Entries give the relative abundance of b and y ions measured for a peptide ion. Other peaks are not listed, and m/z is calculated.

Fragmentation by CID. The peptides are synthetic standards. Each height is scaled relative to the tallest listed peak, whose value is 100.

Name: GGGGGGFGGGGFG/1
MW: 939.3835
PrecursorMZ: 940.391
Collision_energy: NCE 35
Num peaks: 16
286.115 1 b5
343.136 2 b6
394.172 3 y5
451.194 31 y6
490.204 12 b7
547.226 9 b8
598.262 42 y7
604.247 10 b9
655.283 36 y8
661.269 14 b10
712.305 31 y9
718.290 26 b11
769.326 31 y10
826.348 73 y11
865.359 100 b12
883.369 5 y12

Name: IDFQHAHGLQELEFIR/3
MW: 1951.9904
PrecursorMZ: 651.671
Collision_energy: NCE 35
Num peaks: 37
229.118 6 b2
288.203 5 y2
339.203 1 y5 2+
376.187 3 b3
425.204 5 b7 2+
435.271 28 y3
453.714 19 b8 2+
467.753 8 y7 2+
504.245 3 b4
510.257 19 b9 2+
552.806 3 y9 2+
564.314 55 y4
574.286 60 b10 2+
621.336 13 y10 2+
638.807 55 b11 2+
641.304 9 b5
656.854 8 y11 2+
677.398 43 y5
695.349 37 b12 2+
712.341 7 b6
725.383 60 y12 2+
759.870 30 b13 2+
789.413 16 y13 2+
806.441 51 y6
833.405 14 b14 2+
849.400 19 b7
862.947 100 y14 2+
889.947 5 b15 2+
906.422 6 b8
920.460 70 y15 2+
934.499 38 y7
1019.506 12 b9
1047.583 3 y8
1104.605 19 y9
1147.564 1 b10
1241.664 5 y10
1276.607 1 b11

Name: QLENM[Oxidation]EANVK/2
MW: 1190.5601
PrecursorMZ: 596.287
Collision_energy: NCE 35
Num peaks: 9
246.181 50 y2
360.224 100 y3
411.195 50 y7 2+
431.261 75 y4
475.716 50 y8 2+
560.304 100 y5
707.339 50 y6
821.382 100 y7
950.425 75 y8

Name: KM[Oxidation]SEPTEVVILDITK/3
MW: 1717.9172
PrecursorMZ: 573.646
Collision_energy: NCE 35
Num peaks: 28
248.160 3 y2
345.660 1 b6 2+
351.723 4 y6 2+
361.245 3 y3
401.258 17 y7 2+
410.181 6 b7 2+
450.792 13 y8 2+
459.715 42 b8 2+
476.271 40 y4
492.212 7 b4
509.250 100 b9 2+
515.313 3 y9 2+
565.792 45 b10 2+
589.356 39 y5
614.363 2 y11 2+
622.334 55 b11 2+
679.847 6 b12 2+
690.313 3 b6
702.440 75 y6
722.401 2 y13 2+
736.389 16 b13 2+
786.913 22 b14 2+
795.918 2 y14 2+
801.508 32 y7
819.355 18 b7
900.576 5 y8
918.424 18 b8
1017.492 6 b9

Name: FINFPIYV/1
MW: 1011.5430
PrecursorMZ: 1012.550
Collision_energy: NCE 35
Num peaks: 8
375.203 8 b3
491.286 100 y4
522.271 16 b4
619.324 9 b5
638.355 23 y5
732.408 38 b6
752.398 20 y6
895.471 95 b7

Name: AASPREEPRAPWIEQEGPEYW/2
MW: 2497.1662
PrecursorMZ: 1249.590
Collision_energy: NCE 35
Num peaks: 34
368.160 2 y2
483.267 5 b5
594.256 2 y4
612.310 13 b6
651.277 3 y5
674.841 2 b12 2+
731.383 2 b13 2+
741.353 80 b7
780.320 1 y6
795.905 26 b14 2+
838.405 2 b8
859.934 9 b15 2+
908.378 4 y7
924.455 75 b16 2+
952.966 17 b17 2+
994.506 12 b9
1001.492 5 b18 2+
1037.421 2 y8
1066.014 82 b19 2+
1086.511 2 y17 2+
1135.037 28 y18 2+
1147.545 19 b20 2+
1150.505 1 y9
1162.596 2 b11
1178.553 17 y19 2+
1214.072 4 y20 2+
1348.676 3 b12
1433.637 6 y11
1461.760 4 b13
1504.674 4 y12
1590.802 13 b14
1660.775 3 y13
1757.828 100 y14
1886.871 5 y15

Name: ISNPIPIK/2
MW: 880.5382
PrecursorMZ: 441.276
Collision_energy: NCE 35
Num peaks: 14
147.113 3 y1
201.123 37 b2
284.197 3 y5 2+
315.166 12 b3
341.218 33 y6 2+
357.250 30 y3
384.734 4 y7 2+
412.219 9 b4
470.334 2 y4
525.303 13 b5
567.386 97 y5
681.429 100 y6
735.440 5 b7
768.461 36 y7

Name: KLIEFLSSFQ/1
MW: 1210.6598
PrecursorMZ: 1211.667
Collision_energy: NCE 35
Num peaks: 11
468.209 2 y4
484.313 2 b4
631.381 9 b5
728.361 4 y6
744.465 26 b6
831.497 19 b7
857.404 2 y7
918.529 30 b8
970.488 1 y8
1065.598 100 b9
1083.572 3 y9

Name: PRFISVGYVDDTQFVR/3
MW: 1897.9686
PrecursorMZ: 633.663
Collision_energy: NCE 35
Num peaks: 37
254.161 1 b2
274.187 7 y2
275.161 2 y4 2+
325.685 2 y5 2+
350.711 2 b6 2+
379.221 3 b7 2+
421.256 19 y3
440.712 4 y7 2+
460.753 21 b8 2+
490.246 16 y8 2+
510.287 41 b9 2+
514.314 9 b4
549.314 15 y4
567.801 27 b10 2+
571.777 7 y9 2+
600.288 8 y10 2+
601.346 8 b5
625.314 5 b11 2+
649.822 2 y11 2+
650.362 16 y5
675.838 9 b12 2+
693.338 3 y12 2+
700.414 14 b6
739.867 25 b13 2+
749.880 2 y13 2+
757.436 19 b7
765.389 25 y6
813.402 18 b14 2+
823.415 1 y14 2+
862.936 50 b15 2+
880.416 100 y7
920.499 39 b8
979.484 22 y8
1019.567 7 b9
1134.594 2 b10
1142.548 2 y9
1199.569 2 y10

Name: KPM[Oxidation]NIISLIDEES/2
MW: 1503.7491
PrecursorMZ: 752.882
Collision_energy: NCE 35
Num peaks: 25
235.092 4 y2
357.204 2 b6 2+
364.135 3 y3
373.190 2 b3
457.262 3 b8 2+
479.162 18 y4
487.233 8 b4
513.804 7 b9 2+
571.318 12 b10 2+
592.246 16 y5
600.317 16 b5
635.839 35 b11 2+
700.361 100 b12 2+
705.330 17 y6
713.401 55 b6
792.362 21 y7
800.433 15 b7
905.446 8 y8
913.518 37 b8
1018.530 2 y9
1026.602 90 b9
1132.573 1 y10
1141.629 20 b10
1270.671 22 b11
1376.661 2 y12

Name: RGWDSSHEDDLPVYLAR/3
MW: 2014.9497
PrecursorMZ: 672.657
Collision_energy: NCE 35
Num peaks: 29
246.156 2 y2
359.240 10 y3
400.209 9 b3
413.683 12 b7 2+
478.204 23 b8 2+
515.236 21 b4
522.303 11 y4
535.718 26 b9 2+
593.231 89 b10 2+
595.806 1 y10 2+
602.268 3 b5
621.372 8 y5
649.773 64 b11 2+
664.336 6 y11 2+
689.300 12 b6
698.300 6 b12 2+
718.425 100 y6
747.834 6 b13 2+
751.368 19 y13 2+
826.359 7 b7
829.366 5 b14 2+
831.509 19 y7
885.908 3 b15 2+
921.426 2 b16 2+
946.536 10 y8
1061.563 16 y9
1185.456 2 b10
1190.605 8 y10
1298.540 6 b11

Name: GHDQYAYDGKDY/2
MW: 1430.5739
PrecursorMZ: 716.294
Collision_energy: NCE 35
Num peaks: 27
297.108 5 y2
310.115 6 b3
336.640 2 b6 2+
416.180 3 y7 2+
425.203 4 y3
438.173 8 b4
482.225 19 y4
497.711 2 y8 2+
504.196 3 b9 2+
561.741 2 y9 2+
568.244 10 b10 2+
597.251 15 y5
601.237 15 b5
619.254 3 y10 2+
625.757 100 b11 2+
672.274 22 b6
687.784 8 y11 2+
760.315 15 y6
831.352 17 y7
835.337 23 b7
950.364 32 b8
994.415 13 y8
1007.385 12 b9
1122.474 11 y9
1135.480 10 b10
1237.501 23 y10
1250.507 1 b11

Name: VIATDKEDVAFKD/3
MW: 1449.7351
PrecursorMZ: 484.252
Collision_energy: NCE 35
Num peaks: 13
213.160 14 b2
262.140 2 y2
284.197 1 b3
409.208 5 y3
436.722 1 b8 2+
476.243 2 y8 2+
521.774 1 b10 2+
533.756 5 y9 2+
579.314 2 y5
584.280 9 y10 2+
619.799 100 y11 2+
659.356 10 b12 2+
676.341 16 y12 2+

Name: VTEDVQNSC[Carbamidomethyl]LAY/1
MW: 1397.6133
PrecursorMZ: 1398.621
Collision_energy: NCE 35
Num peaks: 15
445.193 2 b4
526.233 3 y4
544.261 4 b5
613.265 2 y5
672.320 5 b6
727.308 5 y6
786.363 10 b7
855.367 25 y7
873.395 10 b8
954.435 5 y8
1033.426 11 b9
1069.462 2 y9
1146.510 38 b10
1198.505 4 y10
1217.547 100 b11